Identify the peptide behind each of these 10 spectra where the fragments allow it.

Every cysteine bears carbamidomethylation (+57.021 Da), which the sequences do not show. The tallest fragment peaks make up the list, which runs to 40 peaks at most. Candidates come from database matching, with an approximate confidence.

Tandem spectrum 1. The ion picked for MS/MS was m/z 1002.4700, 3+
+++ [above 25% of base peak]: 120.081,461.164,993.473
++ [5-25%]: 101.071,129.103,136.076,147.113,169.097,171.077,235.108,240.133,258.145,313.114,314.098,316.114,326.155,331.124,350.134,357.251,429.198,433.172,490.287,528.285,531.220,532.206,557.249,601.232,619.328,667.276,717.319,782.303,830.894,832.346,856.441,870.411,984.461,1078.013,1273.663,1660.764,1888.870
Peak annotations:
y1 +K: 147.113
y4 +TLE: 490.287
y5 +E: 619.328
y14: 1660.764
y14^2: 830.894
y16 +PM: 1888.870
y17^2 +P: 993.473
b3 +QSD: 331.124
y1-H2O: 129.103
y2-H2O: 258.145
y17-H2O^2: 984.461
b3-H2O: 313.114
b3-NH3: 314.098
b4-NH3: 461.164
b5-H2O: 531.220
b5-NH3: 532.206
b7-H2O: 717.319
b8-H2O: 832.346
a1: 101.071
internal PA: 169.097
internal PPM: 326.155
internal SDF: 350.134
internal PPMPED: 667.276
imm. F: 120.081
Peptide call: QSDFASVDPAPPMPEDDEKQTVETLEK at M+2, 90%
Modifications: none
Calculated monoisotopic mass: 3002.3703 Da
From protein: Deoxyhypusine hydroxylase (lia1, Q7S891)
Organism: Neurospora crassa

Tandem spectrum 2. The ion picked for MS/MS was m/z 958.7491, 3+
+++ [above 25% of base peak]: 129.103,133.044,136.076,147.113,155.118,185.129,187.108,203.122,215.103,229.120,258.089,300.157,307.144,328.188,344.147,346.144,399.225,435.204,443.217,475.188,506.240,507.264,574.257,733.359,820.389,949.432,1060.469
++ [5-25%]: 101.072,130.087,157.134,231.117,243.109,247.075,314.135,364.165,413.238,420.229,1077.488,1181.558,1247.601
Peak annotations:
y1 +K: 147.113
y2 +C: 307.144
y3 +L: 420.229
y4 +S: 507.264
y6 +PE: 733.359
y7 +S: 820.389
y8 +E: 949.432
y9 +Q: 1077.488
y11 +GL: 1247.601
b2 +VM: 231.117
b3 +D: 346.144
b5 +VE: 574.257
y1-H2O: 129.103
y1-NH3: 130.087
y9-NH3: 1060.469
a2: 203.122
internal DV-CO: 187.108
internal DV: 215.103
internal VE: 229.120
internal MD: 247.075
internal ESP: 314.135
internal VEV: 328.188
internal DVE: 344.147
internal DVEV: 443.217
internal MDVE: 475.188
imm. Q: 101.072
imm. C(cam): 133.044
imm. Y: 136.076
Peptide call: VMDVEVDYLN[Deamidated]QCCGLQESPESLCK, 45% / VMDVEVDYLNQCCGLQESPESLCK at M+1, 30% / VMDVEVDYLNQ[Deamidated]CCGLQESPESLCK, 10%
A deamidated peptide is hard to tell from a heavier isotope of the unmodified one.
From protein: phenylalanine--tRNA ligase (NCU08888, Q1K6A2)
Organism: Neurospora crassa

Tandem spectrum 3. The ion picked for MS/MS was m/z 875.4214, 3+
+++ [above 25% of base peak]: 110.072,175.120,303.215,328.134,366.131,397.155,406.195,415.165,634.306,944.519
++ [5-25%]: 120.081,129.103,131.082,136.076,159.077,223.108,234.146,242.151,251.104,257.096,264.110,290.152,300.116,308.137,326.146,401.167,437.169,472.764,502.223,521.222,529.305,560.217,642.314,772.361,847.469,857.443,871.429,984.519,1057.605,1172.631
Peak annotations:
y1 +R: 175.120
y4 +PDD: 502.223
y7 +AAQ: 772.361
y8 +V: 871.429
y9 +L: 984.519
b3 +STH: 326.146
b3-H2O: 308.137
internal VAA: 242.151
imm. H: 110.072
imm. F: 120.081
Peptide call: STHPSDLSTAGEAFTHLVAAQPDDR at M+1, 90%
Modifications: none
Calculated monoisotopic mass: 2622.2310 Da
From protein: Signal recognition particle subunit SRP72 (NCU01455, A3RNH7)
Organism: Neurospora crassa

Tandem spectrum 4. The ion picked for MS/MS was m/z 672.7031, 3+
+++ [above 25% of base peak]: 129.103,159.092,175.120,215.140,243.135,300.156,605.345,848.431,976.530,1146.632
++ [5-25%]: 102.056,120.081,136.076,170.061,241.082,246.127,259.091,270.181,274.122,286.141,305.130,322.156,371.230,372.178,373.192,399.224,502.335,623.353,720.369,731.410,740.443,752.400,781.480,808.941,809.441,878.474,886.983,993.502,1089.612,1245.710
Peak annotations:
y1 +R: 175.120
y5: 605.345
y6 +D: 720.369
y7 +Q: 848.431
y8 +K: 976.530
y9 +L: 1089.612
y10 +G: 1146.632
y11 +V: 1245.710
y11^2: 623.353
y13^2 +EE: 752.400
y14^2 +L: 808.941
y16^2 +GV: 886.983
b2 +LE: 243.135
b3 +G: 300.156
b4 +V: 399.224
y16-NH3^2: 878.474
a2: 215.140
a4: 371.230
internal EE-H2O: 241.082
internal EE: 259.091
internal GVL: 270.181
internal EGV: 286.141
internal LEE: 372.178
imm. E: 102.056
y14^2+i: 809.441
Peptide call: LEGVLEEVGLKQDSIVMR at M+1, 99%
Modifications: none
Calculated monoisotopic mass: 2014.0769 Da
From protein: Sulfite reductase [NADPH] subunit beta (cys-4, Q7S8U6)
Organism: Neurospora crassa

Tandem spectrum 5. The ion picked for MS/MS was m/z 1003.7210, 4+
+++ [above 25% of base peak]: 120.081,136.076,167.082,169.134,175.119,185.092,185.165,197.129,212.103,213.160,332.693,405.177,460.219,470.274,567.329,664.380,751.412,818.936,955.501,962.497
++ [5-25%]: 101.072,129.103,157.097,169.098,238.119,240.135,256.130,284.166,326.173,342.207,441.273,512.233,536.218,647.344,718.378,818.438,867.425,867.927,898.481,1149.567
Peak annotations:
y1 +R: 175.119
y4 +PPT: 470.274
y5 +P: 567.329
y5^2: 284.166
y6 +P: 664.380
y6^2: 332.693
y7 +S: 751.412
y8 +F: 898.481
b2-H3PO4: 167.082
internal PSA-H2O: 238.119
internal PSA: 256.130
internal PSYG: 405.177
internal PSYGM: 536.218
imm. F: 120.081
imm. Y: 136.076
Peptide call: S[Phospho]PSVNNLETFGATIPSYGMPSAPVTNGPNMFSPPPPTR at M+2, 25% / SPS[Phospho]VNNLETFGATIPSYGMPSAPVTNGPNMFSPPPPTR at M+2, 10% / SPSVNNLETFGATIPSY[Phospho]GMPSAPVTNGPNMFSPPPPTR at M+2, 10% / something else, 55%
Positional isomers that this scan does not fully resolve.

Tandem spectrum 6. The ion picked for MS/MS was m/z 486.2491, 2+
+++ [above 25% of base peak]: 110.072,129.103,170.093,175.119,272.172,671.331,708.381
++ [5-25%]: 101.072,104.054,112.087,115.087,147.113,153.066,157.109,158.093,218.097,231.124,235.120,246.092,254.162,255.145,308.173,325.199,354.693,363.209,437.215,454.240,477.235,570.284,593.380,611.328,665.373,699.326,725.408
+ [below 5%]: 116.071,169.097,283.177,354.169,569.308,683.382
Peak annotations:
y1 +R: 175.119
y2 +P: 272.172
y6: 725.408
y6^2: 363.209
b2 +NM: 246.092
b5 +PAR: 570.284
b6 +E: 699.326
y1-H2O: 157.109
y1-NH3: 158.093
y2-H2O: 254.162
y2-NH3: 255.145
y5-NH3: 611.328
y6-NH3: 708.381
y6-NH3^2: 354.693
a2: 218.097
a6: 671.331
parent-NH3^2: 477.235
internal PA: 169.097
internal PAR: 325.199
internal PARE: 454.240
imm. M: 104.054
imm. R-NH3: 112.087
Peptide call: NMPAREPR at M+1, 95%
Modifications: none
Calculated monoisotopic mass: 969.4814 Da
From protein: Carbamoyl phosphate synthase arginine-specific small chain (arg-2, P22572)
Organism: Neurospora crassa

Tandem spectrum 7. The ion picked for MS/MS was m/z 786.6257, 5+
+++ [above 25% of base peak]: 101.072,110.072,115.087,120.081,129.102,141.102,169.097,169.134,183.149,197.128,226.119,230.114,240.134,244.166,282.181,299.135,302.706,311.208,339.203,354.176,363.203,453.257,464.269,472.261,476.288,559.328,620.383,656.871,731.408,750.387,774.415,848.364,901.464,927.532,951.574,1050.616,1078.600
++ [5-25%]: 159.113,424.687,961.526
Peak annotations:
y2 +PK: 244.166
y5 +PAF: 559.328
y7 +AT: 731.408
y9 +PV: 927.532
y9^2: 464.269
b4: 453.257
b10: 1078.600
y1-H2O: 129.102
b9-H2O: 961.526
internal PAA: 240.134
internal PAL: 282.181
internal QPI: 339.203
internal PQQ: 354.176
imm. Q: 101.072
imm. F: 120.081
Peptide call: RPAQPIQTSVPAAVPALPQQPAAYAS[Phospho]PVIPVATPAFPK at M+2, 45% / RPAQPIQTSVPAAVPALPQQPAAY[Phospho]ASPVIPVATPAFPK at M+2, 15% / something else, 40%
Positional isomers that this scan does not fully resolve.

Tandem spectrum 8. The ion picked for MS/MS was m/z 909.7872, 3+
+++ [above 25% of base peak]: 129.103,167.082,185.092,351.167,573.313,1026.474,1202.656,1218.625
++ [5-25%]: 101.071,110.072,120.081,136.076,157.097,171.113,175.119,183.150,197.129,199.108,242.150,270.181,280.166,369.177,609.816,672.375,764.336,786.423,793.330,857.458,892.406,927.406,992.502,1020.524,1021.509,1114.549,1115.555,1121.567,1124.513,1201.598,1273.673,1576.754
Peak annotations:
y1 +R: 175.119
y5: 573.313
y6 +V: 672.375
y7 +N: 786.423
y8 +A: 857.458
y9 +Y: 1020.524
y10 +T: 1121.567
y11 +P: 1218.625
y11^2: 609.816
b6: 764.336
b7 +Y: 927.406
b8 +V: 1026.474
y11-NH3: 1201.598
internal VG-CO: 129.103
internal VG: 157.097
internal PS-H2O: 167.082
internal PT-CO: 171.113
internal PS: 185.092
internal VP: 197.129
internal PT: 199.108
internal PSPS: 369.177
imm. Q: 101.071
imm. F: 120.081
imm. Y: 136.076
Peptide call: KFQCEAYVPSPSIPTYANVGNLNR at M+2, 90%
Modifications: only the fixed ones
Calculated monoisotopic mass: 2724.3330 Da
From protein: ABC transporter CDR4 (NCU05591, Q7S6X2)
Organism: Neurospora crassa

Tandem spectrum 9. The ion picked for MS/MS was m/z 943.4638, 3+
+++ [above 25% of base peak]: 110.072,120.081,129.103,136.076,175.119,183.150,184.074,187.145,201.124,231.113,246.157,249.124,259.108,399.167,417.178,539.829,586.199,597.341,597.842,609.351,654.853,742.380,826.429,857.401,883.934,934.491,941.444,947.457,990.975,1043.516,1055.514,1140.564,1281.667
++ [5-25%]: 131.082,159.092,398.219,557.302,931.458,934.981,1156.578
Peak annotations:
y1 +R: 175.119
y9^2: 539.829
y10^2 +D: 597.341
y11^2 +D: 654.853
y14^2 +EVD: 826.429
y15^2 +D: 883.934
y16^2 +D: 941.444
y17^2 +V: 990.975
y18^2 +E: 1055.514
y20^2 +GL: 1140.564
b2-H2O: 259.108
b4-H2O: 417.178
b10-H2O: 1043.516
a2: 249.124
imm. H: 110.072
imm. F: 120.081
y10^2+i: 597.842
Peptide call: EFGTLGLEVDDEVDDDRLEHLAALR at M+1, 90%
Modifications: none
Calculated monoisotopic mass: 2826.3672 Da
From protein: Small ribosomal subunit protein mS33 (rsm27, Q1K5R0)
Organism: Neurospora crassa

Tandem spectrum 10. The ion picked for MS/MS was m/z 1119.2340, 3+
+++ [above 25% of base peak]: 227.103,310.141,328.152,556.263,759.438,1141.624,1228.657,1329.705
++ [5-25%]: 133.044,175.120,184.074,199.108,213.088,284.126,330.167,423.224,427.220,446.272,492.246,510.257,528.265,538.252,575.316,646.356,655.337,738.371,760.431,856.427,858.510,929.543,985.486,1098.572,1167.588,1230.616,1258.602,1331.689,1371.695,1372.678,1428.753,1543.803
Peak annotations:
y1 +R: 175.120
y4 +TVA: 446.272
y5 +E: 575.316
y6 +A: 646.356
y7 +L: 759.438
y8 +V: 858.510
y9 +A: 929.543
y11 +PD: 1141.624
y12 +S: 1228.657
y13 +T: 1329.705
y15 +DV: 1543.803
b4: 427.220
b9: 985.486
b10 +L: 1098.572
b11 +C: 1258.602
b12 +I: 1371.695
internal PE-CO: 199.108
internal PD: 213.088
internal PE: 227.103
internal PDA: 284.126
internal PET-H2O: 310.141
internal PET: 328.152
internal ESL: 330.167
internal PESLT: 528.265
internal PETLD: 556.263
imm. C(cam): 133.044
Peptide call: IPESLTSQELCIPETLDVTSPDAVLAETVAR at M+1, 98%
Modifications: only the fixed ones
Calculated monoisotopic mass: 3353.6912 Da
From protein: 3-oxoacyl-(Acyl-carrier-protein) reductase (NCU04592, Q1K625)
Organism: Neurospora crassa

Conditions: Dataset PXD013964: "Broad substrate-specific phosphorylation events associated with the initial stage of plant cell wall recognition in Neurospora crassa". Sample from Neurospora crassa. The proteins were cleaved with trypsin. MS instrument: Q Exactive.